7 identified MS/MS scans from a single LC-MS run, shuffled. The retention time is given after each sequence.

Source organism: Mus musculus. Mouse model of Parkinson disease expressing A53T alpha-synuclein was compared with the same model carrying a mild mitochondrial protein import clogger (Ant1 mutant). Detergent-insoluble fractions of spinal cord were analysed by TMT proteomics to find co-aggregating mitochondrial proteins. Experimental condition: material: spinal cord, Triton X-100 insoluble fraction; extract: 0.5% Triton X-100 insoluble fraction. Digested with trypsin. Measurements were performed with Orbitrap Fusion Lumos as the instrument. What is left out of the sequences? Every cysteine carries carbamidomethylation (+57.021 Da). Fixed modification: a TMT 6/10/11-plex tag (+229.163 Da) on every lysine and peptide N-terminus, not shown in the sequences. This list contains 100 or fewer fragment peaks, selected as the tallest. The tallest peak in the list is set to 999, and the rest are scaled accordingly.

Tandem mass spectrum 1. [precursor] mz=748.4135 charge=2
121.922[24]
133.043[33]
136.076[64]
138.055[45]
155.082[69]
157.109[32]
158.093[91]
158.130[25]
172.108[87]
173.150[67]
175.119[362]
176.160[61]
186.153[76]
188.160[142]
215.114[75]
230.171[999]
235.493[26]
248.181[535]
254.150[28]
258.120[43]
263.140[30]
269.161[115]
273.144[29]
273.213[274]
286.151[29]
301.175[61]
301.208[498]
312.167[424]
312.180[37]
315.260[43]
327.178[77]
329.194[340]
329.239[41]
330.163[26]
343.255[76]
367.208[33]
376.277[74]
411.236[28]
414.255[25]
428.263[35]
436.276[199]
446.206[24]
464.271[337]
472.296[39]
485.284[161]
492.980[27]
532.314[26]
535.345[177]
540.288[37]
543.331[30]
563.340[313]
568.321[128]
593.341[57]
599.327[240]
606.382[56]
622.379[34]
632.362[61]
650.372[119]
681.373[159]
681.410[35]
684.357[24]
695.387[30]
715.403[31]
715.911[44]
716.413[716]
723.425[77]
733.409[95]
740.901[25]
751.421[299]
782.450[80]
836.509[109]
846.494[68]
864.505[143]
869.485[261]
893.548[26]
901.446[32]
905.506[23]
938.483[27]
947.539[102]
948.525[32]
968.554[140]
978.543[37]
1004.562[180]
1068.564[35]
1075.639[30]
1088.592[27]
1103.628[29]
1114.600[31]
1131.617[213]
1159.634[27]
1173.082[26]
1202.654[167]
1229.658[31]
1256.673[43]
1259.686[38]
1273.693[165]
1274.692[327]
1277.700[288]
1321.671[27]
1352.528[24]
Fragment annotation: 175.12 -> y1; 329.19 -> y3; 428.26 -> y4; 485.28 -> y5; 301.21 -> b1; 464.27 -> b2; 563.34 -> b3; 650.37 -> b4; 751.42 -> b5; 864.51 -> b6; 1068.56 -> b8; 157.11 -> y1-H2O; 158.09 -> y1-NH3; 215.11 -> y2-NH3; 312.17 -> y3-NH3; 411.24 -> y4-NH3; 568.32 -> y6-CH4SO; 681.41 -> y7-CH4SO; 782.45 -> y8-CH4SO; 869.49 -> y9-CH4SO; 968.55 -> y10-CH4SO; 1131.62 -> y11-CH4SO; 632.36 -> b4-H2O; 733.41 -> b5-H2O; 846.49 -> b6-H2O; 947.54 -> b7-CH4SO; 1004.56 -> b8-CH4SO; 1103.63 -> b9-CH4SO; 273.21 -> a1; 436.28 -> a2; 535.35 -> a3; 622.38 -> a4; 723.43 -> a5; 836.51 -> a6; 716.41 -> precursor-CH4SO²⁺; 254.15 -> int GVP; 136.08 -> imm Y; 230.17 -> intact tag
Best hit: AYVSTLM(ox)GVPGR (almost certain)
RT (min): 67.0

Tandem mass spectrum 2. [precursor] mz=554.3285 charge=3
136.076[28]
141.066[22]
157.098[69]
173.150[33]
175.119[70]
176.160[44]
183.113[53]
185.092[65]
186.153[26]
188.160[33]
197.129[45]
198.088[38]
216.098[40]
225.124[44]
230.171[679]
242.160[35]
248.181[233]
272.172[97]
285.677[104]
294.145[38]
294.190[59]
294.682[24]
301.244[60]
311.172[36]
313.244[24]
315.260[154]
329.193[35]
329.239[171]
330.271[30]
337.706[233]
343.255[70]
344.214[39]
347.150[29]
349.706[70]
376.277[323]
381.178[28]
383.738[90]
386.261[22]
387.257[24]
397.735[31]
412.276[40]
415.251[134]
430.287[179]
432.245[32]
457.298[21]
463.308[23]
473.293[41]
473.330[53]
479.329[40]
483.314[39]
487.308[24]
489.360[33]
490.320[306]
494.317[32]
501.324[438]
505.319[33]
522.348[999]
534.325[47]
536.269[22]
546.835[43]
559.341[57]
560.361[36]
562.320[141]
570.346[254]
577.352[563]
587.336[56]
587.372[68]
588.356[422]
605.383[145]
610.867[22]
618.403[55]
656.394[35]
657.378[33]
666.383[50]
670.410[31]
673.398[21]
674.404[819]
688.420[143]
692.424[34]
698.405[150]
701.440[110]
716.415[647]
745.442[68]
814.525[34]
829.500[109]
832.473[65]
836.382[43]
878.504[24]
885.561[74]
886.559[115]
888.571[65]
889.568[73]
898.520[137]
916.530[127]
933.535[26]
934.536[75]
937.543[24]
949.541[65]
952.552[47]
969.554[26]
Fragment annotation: 376.28 -> y1; 490.32 -> y2; 577.35 -> y3; 674.40 -> y4; 337.71 -> y4²⁺; 745.44 -> y5; 832.47 -> y6; 329.24 -> b1; 430.29 -> b2; 501.32 -> b3; 588.36 -> b4; 716.42 -> b5; 829.50 -> b6; 916.53 -> b7; 473.29 -> y2-NH3; 559.34 -> y3-H2O; 656.39 -> y4-H2O; 657.38 -> y4-NH3; 329.19 -> y4-NH3²⁺; 412.28 -> b2-H2O; 483.31 -> b3-H2O; 570.35 -> b4-H2O; 698.41 -> b5-H2O; 898.52 -> b7-H2O; 969.55 -> b8-H2O; 301.24 -> a1; 473.33 -> a3; 560.36 -> a4; 688.42 -> a5; 157.10 -> int PS-CO; 185.09 -> int PS; 198.09 -> int SQ-H2O; 216.10 -> int SQ; 230.17 -> intact tag
Best hit: VTASQLSAPSNK (almost certain)
RT (min): 68.8

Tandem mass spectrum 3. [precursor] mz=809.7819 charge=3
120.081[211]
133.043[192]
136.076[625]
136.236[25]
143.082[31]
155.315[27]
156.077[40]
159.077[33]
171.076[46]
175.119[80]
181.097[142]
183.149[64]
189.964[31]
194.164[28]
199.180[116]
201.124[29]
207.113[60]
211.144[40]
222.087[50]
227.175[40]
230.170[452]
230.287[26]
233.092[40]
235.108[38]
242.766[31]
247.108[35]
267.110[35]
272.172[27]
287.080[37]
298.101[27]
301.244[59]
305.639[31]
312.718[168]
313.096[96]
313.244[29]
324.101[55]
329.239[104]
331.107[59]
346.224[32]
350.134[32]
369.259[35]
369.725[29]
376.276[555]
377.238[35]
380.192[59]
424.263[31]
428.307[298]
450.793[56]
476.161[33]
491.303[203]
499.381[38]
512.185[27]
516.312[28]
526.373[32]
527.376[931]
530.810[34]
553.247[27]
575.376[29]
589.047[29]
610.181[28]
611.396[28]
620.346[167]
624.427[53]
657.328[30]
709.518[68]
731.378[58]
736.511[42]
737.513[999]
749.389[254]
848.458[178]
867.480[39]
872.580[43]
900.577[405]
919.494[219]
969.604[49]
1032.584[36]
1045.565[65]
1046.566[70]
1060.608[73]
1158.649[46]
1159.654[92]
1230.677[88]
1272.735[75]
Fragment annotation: 376.28 -> y1; 491.30 -> y2; 620.35 -> y3; 749.39 -> y4; 848.46 -> y5; 919.49 -> y6; 1032.58 -> y7; 329.24 -> b1; 428.31 -> b2; 527.38 -> b3; 624.43 -> b4; 737.51 -> b5; 900.58 -> b6; 1060.61 -> b7; 731.38 -> y4-H2O; 1230.68 -> b9-H2O; 301.24 -> a1; 499.38 -> a3; 709.52 -> a5; 872.58 -> a6; 183.15 -> int PI-CO; 207.11 -> int SF-CO; 211.14 -> int PI; 235.11 -> int SF; 324.10 -> int YC; 512.19 -> int YCTS; 120.08 -> imm F; 133.04 -> imm C(cam); 136.08 -> imm Y; 230.17 -> intact tag
Best hit: VVVPIYCTSFLAVEEDK (almost certain)
RT (min): 124.8

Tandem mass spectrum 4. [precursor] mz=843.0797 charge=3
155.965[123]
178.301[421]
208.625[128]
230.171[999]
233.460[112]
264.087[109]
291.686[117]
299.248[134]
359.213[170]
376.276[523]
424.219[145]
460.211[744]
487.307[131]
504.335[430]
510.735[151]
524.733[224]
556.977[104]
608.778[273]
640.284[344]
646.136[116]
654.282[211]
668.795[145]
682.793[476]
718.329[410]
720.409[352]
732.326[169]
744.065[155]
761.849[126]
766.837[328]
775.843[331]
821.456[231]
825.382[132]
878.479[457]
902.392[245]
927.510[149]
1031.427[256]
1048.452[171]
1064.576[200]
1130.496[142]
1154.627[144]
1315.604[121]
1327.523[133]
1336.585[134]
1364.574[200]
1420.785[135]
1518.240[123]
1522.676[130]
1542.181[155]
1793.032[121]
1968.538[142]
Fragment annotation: 376.28 -> y1; 504.34 -> y2; 720.41 -> y4; 821.46 -> y5; 878.48 -> y6; 1064.58 -> y8; 359.21 -> b1; 460.21 -> b5²⁺; 1048.45 -> b6; 524.73 -> b6²⁺; 654.28 -> b8²⁺; 1364.57 -> b9; 682.79 -> b9²⁺; 732.33 -> b10²⁺; 775.84 -> b11²⁺; 825.38 -> b12²⁺; 487.31 -> y2-NH3; 902.39 -> b5-NH3; 1031.43 -> b6-NH3; 1130.50 -> b7-NH3; 766.84 -> b11-H2O²⁺; 1336.59 -> a9; 230.17 -> intact tag
Best hit: ECREDEVCGVSVGTSEQK (almost certain)
RT (min): 65.5

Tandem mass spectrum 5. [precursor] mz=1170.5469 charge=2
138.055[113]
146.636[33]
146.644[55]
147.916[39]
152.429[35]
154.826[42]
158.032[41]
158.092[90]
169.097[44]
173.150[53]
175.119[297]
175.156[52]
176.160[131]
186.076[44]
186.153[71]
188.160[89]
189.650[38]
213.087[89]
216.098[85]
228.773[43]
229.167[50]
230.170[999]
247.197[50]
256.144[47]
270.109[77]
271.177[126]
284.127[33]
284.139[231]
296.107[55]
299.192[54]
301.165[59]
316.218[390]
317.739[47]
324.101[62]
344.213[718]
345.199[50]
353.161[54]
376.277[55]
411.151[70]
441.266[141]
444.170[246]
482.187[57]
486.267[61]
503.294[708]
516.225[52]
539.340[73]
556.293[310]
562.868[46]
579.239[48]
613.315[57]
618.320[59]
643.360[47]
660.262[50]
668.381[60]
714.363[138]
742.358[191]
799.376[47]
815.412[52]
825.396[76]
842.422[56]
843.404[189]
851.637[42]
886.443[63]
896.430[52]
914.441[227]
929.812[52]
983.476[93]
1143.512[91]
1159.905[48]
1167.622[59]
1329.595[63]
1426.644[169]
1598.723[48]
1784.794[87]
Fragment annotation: 175.12 -> y1; 503.29 -> y4; 618.32 -> y5; 983.48 -> y8; 1143.51 -> y9; 1329.60 -> y10; 1426.64 -> y11; 1598.72 -> y13; 1784.79 -> y15; 344.21 -> b1; 441.27 -> b2; 556.29 -> b3; 613.32 -> b4; 742.36 -> b5; 843.40 -> b6; 914.44 -> b7; 158.09 -> y1-NH3; 271.18 -> y2-NH3; 486.27 -> y4-NH3; 825.40 -> b6-H2O; 896.43 -> b7-H2O; 316.22 -> a1; 714.36 -> a5; 815.41 -> a6; 886.44 -> a7; 169.10 -> int AP; 213.09 -> int PD; 216.10 -> int SQ; 256.14 -> int PW-CO; 270.11 -> int PDG; 284.14 -> int PW; 296.11 -> int CY-CO; 324.10 -> int CY; 444.17 -> int PWC; 230.17 -> intact tag
Best hit: NPDGETAPWCYTTDSQLR (almost certain)
RT (min): 88.5

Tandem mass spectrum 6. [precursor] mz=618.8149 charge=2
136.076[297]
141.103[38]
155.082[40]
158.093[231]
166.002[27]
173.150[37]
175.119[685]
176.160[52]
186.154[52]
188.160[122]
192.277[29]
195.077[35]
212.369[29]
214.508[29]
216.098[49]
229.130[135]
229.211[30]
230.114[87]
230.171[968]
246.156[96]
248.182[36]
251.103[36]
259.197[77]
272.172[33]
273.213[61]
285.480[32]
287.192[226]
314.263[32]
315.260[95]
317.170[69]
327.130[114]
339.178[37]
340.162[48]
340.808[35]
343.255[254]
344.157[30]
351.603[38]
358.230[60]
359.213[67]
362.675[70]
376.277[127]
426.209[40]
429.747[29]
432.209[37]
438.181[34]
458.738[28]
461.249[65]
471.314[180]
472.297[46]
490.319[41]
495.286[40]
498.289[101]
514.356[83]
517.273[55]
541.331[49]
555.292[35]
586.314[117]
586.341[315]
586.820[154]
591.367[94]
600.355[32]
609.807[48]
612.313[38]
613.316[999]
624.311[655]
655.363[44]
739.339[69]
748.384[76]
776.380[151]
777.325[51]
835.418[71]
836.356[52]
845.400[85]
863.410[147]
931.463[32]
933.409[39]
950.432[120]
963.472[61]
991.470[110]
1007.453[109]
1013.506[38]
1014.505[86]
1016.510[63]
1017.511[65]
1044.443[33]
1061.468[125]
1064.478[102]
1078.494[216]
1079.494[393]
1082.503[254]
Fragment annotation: 175.12 -> y1; 246.16 -> y2; 461.25 -> y4; 624.31 -> y5; 739.34 -> y6; 950.43 -> y8; 287.19 -> b1; 498.29 -> b3; 613.32 -> b4; 776.38 -> b5; 863.41 -> b6; 991.47 -> b7; 158.09 -> y1-NH3; 229.13 -> y2-NH3; 836.36 -> y7-NH3; 933.41 -> y8-NH3; 845.40 -> b6-H2O; 259.20 -> a1; 748.38 -> a5; 835.42 -> a6; 963.47 -> a7; 609.81 -> precursor-H2O²⁺; 216.10 -> int SQ; 251.10 -> int YS; 327.13 -> int PND; 136.08 -> imm Y; 230.17 -> intact tag
Best hit: GPNDYSQAR (almost certain)
RT (min): 22.6

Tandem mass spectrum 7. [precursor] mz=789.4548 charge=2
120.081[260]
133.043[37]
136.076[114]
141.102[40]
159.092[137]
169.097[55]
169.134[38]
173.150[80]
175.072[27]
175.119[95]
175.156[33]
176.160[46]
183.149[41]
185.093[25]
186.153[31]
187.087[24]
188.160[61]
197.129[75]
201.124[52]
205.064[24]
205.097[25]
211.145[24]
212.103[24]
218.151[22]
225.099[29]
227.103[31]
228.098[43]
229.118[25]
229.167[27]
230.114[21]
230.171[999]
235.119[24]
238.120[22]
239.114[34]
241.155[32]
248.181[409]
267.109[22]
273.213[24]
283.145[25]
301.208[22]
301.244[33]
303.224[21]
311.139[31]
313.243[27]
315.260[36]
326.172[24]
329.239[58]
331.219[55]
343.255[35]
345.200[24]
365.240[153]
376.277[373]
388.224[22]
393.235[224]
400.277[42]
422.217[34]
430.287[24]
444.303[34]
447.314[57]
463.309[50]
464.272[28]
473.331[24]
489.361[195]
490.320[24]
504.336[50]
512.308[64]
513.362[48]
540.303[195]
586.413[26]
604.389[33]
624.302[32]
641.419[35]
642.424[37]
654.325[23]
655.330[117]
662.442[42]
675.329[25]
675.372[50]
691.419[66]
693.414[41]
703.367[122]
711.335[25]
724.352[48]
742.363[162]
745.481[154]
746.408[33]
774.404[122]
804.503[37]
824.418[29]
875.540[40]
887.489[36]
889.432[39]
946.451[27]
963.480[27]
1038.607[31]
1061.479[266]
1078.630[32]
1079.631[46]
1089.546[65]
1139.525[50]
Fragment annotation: 376.28 -> y1; 489.36 -> y2; 604.39 -> y3; 691.42 -> y4; 804.50 -> y5; 875.54 -> y6; 1038.61 -> y7; 393.24 -> b1; 540.30 -> b2; 703.37 -> b3; 774.40 -> b4; 887.49 -> b5; 1089.55 -> b7; 365.24 -> a1; 512.31 -> a2; 675.37 -> a3; 746.41 -> a4; 120.08 -> imm F; 136.08 -> imm Y; 230.17 -> intact tag
Best hit: YFYAISDIK (almost certain)
RT (min): 107.5